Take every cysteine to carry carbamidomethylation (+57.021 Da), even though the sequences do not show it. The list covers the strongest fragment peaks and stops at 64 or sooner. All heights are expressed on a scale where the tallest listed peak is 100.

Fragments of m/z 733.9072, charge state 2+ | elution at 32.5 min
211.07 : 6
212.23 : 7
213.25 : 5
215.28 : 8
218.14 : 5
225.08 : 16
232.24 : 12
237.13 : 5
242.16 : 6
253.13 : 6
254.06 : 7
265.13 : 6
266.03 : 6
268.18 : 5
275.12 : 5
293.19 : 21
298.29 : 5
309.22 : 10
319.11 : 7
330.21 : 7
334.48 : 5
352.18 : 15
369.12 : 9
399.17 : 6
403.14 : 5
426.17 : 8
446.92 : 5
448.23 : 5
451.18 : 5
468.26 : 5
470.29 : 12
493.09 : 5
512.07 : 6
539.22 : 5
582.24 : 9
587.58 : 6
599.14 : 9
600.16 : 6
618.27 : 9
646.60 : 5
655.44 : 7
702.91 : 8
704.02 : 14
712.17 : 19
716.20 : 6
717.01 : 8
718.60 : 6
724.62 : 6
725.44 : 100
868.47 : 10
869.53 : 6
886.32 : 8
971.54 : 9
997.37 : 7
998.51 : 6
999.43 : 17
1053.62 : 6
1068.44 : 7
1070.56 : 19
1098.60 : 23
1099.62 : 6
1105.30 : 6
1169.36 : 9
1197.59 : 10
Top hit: RLAEEVTSLVHGR (firm)
PTMs: none; Molecular formula: C62H107N21O20; Theoretical neutral mass: 1465.8001 Da; Precursor mass error: -0.2 ppm; Matched intensity: 33%; Backbone bonds with an ion: 7 of 12; Protein's organism: Bacillus subtilis; Order taken from the database: R1-L2, A3-E4, V6-S8, G12-R13
Fragment ions: y2 (232.24); a2 (242.16); b2-NH3 (253.13); y3-NH3 (352.18); y3 (369.12); y4-NH3 (451.18); y4 (468.26); b4 (470.29); b5-NH3 (582.24); b5 (599.14); b11 2+ (618.27); y8 (868.47); b8 (886.32); a9 (971.54); y9 (997.37); b9 (999.43); a10 (1070.56); b10 (1098.60); b10 isotope (1099.62); y11 (1197.59)

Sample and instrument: Sampled organism(s): Bacillus subtilis subsp. subtilis NCIB 3610 = ATCC 6051 = DSM 10. Conditions of this sample: strain: NCIB 3610; material: pellicle biofilm cells; time: 32 h. Proteolysis was carried out with trypsin. The data were collected using HCD fragmentation. Expect fragment mass errors of up to 0.5 m/z.